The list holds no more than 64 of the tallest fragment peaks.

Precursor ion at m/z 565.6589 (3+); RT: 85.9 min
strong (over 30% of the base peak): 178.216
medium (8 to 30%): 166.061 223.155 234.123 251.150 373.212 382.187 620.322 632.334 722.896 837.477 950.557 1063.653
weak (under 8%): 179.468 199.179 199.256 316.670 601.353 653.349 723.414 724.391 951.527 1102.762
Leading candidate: IHPFHILIALETYK (prob. 90%)
PTMs: none | Error: -0.4 ppm | Bonds covered: 6 of 13 | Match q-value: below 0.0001 | Neutral mass: 1693.955 Da | Order not fixed by the main ion series: I1-H2, P3-H5, L10-K14
Marked peaks: 223.155 -> a2; 251.150 -> b2; 316.670 -> b5^2+; 373.212 -> b6^2+; 382.187 -> internal HPF; 632.334 -> b5; 653.349 -> y5; 724.391 -> y6; 837.477 -> y7; 950.557 -> y8; 1063.653 -> y9

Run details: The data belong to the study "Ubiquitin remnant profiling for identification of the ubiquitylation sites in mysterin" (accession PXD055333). In terms of species, the sample is from Homo sapiens. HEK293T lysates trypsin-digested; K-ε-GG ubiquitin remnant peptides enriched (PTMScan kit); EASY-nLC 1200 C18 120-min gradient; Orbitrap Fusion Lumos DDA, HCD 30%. Sample details: strain: HEK293T; material: cells; genotype: mysterin ATPase mutant (K2426A/K2775A) overexpression; extract: K-ε-GG ubiquitin remnant peptide enrichment. Protease for the digest: trypsin. Mass spectrometer Orbitrap Fusion Lumos, fragmentation HCD.